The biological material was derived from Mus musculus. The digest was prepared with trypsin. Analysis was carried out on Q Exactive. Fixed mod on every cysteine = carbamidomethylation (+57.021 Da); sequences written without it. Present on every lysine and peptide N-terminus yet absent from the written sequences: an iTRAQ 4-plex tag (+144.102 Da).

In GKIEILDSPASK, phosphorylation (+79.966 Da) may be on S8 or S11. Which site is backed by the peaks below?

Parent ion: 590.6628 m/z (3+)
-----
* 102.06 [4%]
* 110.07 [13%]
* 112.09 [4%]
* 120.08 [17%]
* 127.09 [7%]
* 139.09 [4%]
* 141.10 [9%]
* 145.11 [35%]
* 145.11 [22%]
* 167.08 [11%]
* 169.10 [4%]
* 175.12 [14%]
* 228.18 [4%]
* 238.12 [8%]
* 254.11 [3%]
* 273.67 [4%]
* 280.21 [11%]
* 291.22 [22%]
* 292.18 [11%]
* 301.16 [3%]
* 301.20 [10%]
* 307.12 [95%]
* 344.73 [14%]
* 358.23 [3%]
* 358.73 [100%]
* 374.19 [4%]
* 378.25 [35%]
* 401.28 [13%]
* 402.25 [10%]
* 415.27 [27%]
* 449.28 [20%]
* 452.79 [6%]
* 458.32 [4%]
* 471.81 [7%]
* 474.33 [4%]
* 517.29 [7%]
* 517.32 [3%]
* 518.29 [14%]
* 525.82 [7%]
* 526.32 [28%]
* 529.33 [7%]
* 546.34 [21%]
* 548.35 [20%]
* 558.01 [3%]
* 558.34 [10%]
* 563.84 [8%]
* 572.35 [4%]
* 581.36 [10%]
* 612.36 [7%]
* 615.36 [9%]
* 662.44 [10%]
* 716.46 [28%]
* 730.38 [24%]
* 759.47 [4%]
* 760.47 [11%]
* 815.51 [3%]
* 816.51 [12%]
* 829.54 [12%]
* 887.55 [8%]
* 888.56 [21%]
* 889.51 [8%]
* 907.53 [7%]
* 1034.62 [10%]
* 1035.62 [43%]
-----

Take y_2 at 378.25, y_3 at 449.28 and y_4 at 546.34: this evidence fits S8 and not S11. S8 carries the modification: GKIEILDS(+79.97)PASK.

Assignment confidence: firm, 99%
Peak annotations: 102.06 is Imm-E, 145.11 is intact tag, 273.67 is y_4++, 291.22 is y_1, 358.73 is b_4++, 378.25 is y_2, 415.27 is b_5++, 449.28 is y_3, 471.81 is b_6++, 474.33 is b_2, 529.33 is b_7++, 546.34 is y_4, 558.01 is precursor-H3PO4+++, 563.84 is b_8-H3PO4++, 612.36 is b_9-H3PO4++, 615.36 is y_5-H3PO4, 716.46 is b_4, 730.38 is y_6-H3PO4, 829.54 is b_5